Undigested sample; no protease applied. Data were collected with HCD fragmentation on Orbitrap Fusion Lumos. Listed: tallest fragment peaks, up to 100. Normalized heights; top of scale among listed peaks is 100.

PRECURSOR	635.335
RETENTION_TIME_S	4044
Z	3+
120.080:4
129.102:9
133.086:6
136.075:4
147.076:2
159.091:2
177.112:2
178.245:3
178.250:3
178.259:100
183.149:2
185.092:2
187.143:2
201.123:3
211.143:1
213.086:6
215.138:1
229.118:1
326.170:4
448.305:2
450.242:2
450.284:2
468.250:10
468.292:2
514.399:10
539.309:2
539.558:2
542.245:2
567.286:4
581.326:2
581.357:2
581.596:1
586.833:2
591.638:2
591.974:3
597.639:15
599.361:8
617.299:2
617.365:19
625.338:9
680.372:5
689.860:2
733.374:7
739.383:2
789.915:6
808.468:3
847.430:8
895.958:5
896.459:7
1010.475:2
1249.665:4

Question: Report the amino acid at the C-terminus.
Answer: Serine [S].

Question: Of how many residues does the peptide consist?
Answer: 17 residues in total.

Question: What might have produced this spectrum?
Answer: IPDISEPGTWKISARFS
Estimated probability: 99%
Not ruled out: -

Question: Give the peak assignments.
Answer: y16³⁺ 597.64; y11²⁺ 625.34; y15²⁺ 847.43; y13²⁺ 733.37; y16²⁺ M+1 896.46; y14²⁺ 789.92; y16²⁺ 895.96; y6 680.37; Imm-F 120.08; y11 1249.67; b3 326.17; y5 567.29; y7 808.47; y12²⁺ 689.86; a2 183.15; internal PDISE 542.25; b14-H2O²⁺ 739.38; Imm-W 159.09; b2 211.14